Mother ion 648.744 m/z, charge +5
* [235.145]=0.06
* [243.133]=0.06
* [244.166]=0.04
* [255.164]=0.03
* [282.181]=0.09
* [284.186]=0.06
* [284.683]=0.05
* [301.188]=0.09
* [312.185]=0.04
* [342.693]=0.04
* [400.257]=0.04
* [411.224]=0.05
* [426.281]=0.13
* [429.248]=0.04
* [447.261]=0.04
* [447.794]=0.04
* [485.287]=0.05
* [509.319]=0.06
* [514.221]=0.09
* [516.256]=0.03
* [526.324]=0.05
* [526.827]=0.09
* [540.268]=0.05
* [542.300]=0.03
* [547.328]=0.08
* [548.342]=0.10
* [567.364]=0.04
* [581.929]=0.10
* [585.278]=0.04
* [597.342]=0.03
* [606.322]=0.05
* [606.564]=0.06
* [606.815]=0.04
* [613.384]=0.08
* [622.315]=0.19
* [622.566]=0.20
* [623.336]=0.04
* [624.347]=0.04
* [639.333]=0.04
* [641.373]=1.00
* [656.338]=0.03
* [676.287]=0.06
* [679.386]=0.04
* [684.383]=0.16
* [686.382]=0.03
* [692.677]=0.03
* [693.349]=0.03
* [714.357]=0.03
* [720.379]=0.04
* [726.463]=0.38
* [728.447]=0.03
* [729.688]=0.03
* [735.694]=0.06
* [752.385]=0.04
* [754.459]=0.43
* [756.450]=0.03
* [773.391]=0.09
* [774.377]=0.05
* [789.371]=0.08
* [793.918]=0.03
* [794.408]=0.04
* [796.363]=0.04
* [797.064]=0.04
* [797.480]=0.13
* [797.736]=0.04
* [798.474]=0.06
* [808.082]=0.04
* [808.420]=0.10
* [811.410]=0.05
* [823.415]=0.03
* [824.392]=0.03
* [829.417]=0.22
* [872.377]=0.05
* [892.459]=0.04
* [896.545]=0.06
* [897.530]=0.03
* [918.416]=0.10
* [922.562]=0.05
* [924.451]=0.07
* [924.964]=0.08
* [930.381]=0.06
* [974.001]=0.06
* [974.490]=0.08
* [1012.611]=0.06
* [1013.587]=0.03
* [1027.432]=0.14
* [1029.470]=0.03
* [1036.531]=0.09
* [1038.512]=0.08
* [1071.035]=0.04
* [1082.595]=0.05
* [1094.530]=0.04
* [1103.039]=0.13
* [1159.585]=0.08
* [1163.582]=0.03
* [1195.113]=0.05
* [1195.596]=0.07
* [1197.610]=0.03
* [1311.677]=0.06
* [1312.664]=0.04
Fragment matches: 244.166 (y2 +PK); 301.188 (y3 +G); 400.257 (y4 +V); 547.328 (y5 +F); 684.383 (y6 +H); 342.693 (y6 2+); 797.480 (y7 +I); 896.545 (y8 +V); 1082.595 (y10 +GE); 1197.610 (y11 +D); 1311.677 (y12 +N); 656.338 (y12 2+); 720.379 (y13 2+ +K); 793.918 (y14 2+ +F); 924.451 (y16 2+ +NM(+15.99)); 974.001 (y17 2+ +V); 1038.512 (y18 2+ +E); 692.677 (y18 3+); 1103.039 (y19 2+ +E); 735.694 (y19 3+); 1159.585 (y20 2+ +I); 773.391 (y20 3+); 1195.113 (y21 2+ +A); 797.064 (y21 3+); 829.417 (y22 3+ +P); 426.281 (b4); 641.373 (b6 +TN); 754.459 (b7 +I); 922.562 (b9 +PA); 1094.530 (y19-NH3 2+); 509.319 (b5-H2O); 255.164 (b5-H2O 2+); 624.347 (b6-NH3); 312.185 (b6-H2O 2+); 892.459 (b16-NH3 2+); 1071.035 (b19-NH3 2+); 1163.582 (b21-H2O 2+); 726.463 (a7); 243.133 (int(IE)); 282.181 (int(IPA)); 411.224 (int(PAIE)); 540.268 (int(PAIEE)); 639.333 (int(PAIEEV))
Peptide: RIGVTNIPAIEEVNM(+15.99)FKNDGEVIHFVGPK
Confidence: 0.99
Elemental formula: C145H231N39O43S; Intensity explained: 57%; Bonds covered: 21 of 28; Order not fixed by the main ion series: R1-V4, T5-N6, N14-M15, G20-E21, P28-K29

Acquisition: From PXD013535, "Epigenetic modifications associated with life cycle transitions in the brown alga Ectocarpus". Origin (species): Ectocarpus siliculosus. The protein sample was treated with trypsin for digestion. Data were collected with HCD fragmentation on Q Exactive HF-X.